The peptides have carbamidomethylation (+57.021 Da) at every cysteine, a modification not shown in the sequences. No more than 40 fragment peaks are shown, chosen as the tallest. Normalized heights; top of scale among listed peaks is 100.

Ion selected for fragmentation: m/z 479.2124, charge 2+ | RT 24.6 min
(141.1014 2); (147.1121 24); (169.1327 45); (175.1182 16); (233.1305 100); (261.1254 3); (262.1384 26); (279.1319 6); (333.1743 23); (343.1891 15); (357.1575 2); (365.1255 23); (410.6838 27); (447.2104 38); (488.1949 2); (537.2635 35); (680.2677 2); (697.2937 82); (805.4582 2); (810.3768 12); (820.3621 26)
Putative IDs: {"M[Oxidation]ICGFADK": 0.99}
Theoretical neutral mass: 956.4096 Da; Mass error: +0.7 ppm; Matched intensity: 72%; Cleavages seen: 6 of 7; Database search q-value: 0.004; Neutral mass: 956.410 Da; Order taken from the database: G4-F5
Labelled peaks: {"233.1305": "a2", "697.2937": "y6", "447.2104": "p-CH4SO^2", "537.2635": "y5", "262.1384": "y2", "147.1121": "y1", "365.1255": "CGF internal", "333.1743": "y3", "810.3768": "y7", "261.1254": "b2", "680.2677": "y6-NH3", "357.1575": "b3-CH4SO"}

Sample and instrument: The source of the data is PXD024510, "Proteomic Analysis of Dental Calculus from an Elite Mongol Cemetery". Sample details: organism: Homo sapiens; material: dental calculus (archaeological); extract: SP3 protein extraction, trypsin digest. The peptides come from proteins digested with trypsin. These spectra were measured on Q Exactive.